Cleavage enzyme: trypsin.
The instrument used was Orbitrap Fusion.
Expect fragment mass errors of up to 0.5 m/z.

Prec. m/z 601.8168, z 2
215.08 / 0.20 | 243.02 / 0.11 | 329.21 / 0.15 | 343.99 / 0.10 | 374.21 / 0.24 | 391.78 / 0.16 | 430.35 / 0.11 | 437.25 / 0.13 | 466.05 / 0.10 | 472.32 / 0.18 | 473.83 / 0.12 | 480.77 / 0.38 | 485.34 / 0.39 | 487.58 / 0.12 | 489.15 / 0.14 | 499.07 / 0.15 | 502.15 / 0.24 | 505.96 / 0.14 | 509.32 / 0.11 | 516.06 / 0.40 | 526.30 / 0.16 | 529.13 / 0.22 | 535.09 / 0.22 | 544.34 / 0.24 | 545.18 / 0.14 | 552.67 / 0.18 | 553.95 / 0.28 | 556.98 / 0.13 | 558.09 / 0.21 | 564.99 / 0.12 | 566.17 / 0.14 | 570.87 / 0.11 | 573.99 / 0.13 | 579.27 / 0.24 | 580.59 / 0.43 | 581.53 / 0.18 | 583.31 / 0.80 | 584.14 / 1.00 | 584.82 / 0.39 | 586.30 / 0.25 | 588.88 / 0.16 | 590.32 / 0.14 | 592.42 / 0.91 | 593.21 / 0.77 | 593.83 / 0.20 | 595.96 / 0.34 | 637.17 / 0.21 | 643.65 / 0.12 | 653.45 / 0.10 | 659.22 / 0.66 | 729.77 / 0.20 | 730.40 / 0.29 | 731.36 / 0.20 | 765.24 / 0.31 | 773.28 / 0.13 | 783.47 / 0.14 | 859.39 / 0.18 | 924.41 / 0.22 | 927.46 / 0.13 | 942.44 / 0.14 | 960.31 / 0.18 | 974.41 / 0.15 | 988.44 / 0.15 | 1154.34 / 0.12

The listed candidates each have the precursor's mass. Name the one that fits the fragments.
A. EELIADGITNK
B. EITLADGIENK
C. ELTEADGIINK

C. Matched b and y ions per candidate: 3 for A, 8 for B and 12 for C.

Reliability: 99%
Annotated peaks: [(215.08, "a2"), (243.02, "b2"), (374.21, "y3"), (430.35, "y8(2+)"), (480.77, "y9(2+)"), (526.30, "b5-H2O or y5-H2O"), (544.34, "y5"), (592.42, "p-H2O(2+)"), (659.22, "y6 or b6"), (730.40, "y7"), (859.39, "y8"), (924.41, "b9-H2O"), (942.44, "b9")]